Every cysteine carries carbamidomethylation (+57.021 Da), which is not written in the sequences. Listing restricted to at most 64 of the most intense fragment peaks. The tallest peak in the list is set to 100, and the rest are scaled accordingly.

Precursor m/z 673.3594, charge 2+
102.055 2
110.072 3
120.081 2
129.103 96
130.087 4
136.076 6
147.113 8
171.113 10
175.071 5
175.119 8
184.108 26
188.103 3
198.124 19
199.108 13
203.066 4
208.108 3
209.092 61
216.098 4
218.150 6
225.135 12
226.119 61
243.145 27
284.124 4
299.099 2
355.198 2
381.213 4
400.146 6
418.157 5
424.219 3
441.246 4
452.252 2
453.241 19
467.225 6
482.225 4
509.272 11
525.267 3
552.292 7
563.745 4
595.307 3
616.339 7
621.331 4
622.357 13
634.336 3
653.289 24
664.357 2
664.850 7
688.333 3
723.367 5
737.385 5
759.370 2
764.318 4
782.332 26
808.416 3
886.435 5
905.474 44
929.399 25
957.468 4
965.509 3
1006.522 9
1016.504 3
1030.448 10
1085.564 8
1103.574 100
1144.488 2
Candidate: NKPTPADIGAYAK
Confidence in the match: 0.99
Mods: none
Chemical formula: C60H96N16O19
Precursor mass error: +0.4 ppm
Matched intensity: 64%
Bond coverage: 12 of 12
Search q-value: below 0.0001
From protein: Phage tail protein C-terminal domain-containing protein (GPY51_05985, A0A6L9JL28)
Location: 367-379
Neutral mass: 1344.704 Da
Marked peaks: 147.113 -> y_1, 218.150 -> y_2, 381.213 -> y_3, 452.252 -> y_4, 509.272 -> y_5, 622.357 -> y_6, 737.385 -> y_7, 808.416 -> y_8, 905.474 -> y_9, 453.241 -> y_9++, 1006.522 -> y_10, 1103.574 -> y_11, 552.292 -> y_11++, 616.339 -> y_12++, 243.145 -> b_2, 441.246 -> b_4, 965.509 -> b_10, 129.103 -> y_1-H2O, 130.087 -> y_1-NH3, 1085.564 -> y_11-H2O, 225.135 -> b_2-H2O, 226.119 -> b_2-NH3, 424.219 -> b_4-NH3, 664.357 -> parent-H2O++, 664.850 -> parent-NH3++, 171.113 -> int IG, 199.108 -> int PT, 284.124 -> int PAD, 482.225 -> int PTPAD, 525.267 -> int PADIGA, 595.307 -> int PTPADI, 136.076 -> Y immonium
Probably mixed in: DSNTFEGEYER, charge 2, m/z 673.78; its peaks: 175.119 -> y_1, 203.066 -> b_2, 418.157 -> b_4, 467.225 -> y_3, 653.289 -> y_5, 782.332 -> y_6, 929.399 -> y_7, 1030.448 -> y_8, 1144.488 -> y_9

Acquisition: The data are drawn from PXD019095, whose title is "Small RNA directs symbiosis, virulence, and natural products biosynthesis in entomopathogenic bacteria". Material from Photorhabdus laumondii was analysed. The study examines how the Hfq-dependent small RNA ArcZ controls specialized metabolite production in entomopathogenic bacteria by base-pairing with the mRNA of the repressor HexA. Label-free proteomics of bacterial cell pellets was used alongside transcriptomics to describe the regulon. The sample was digested using trypsin. The data come from Q Exactive.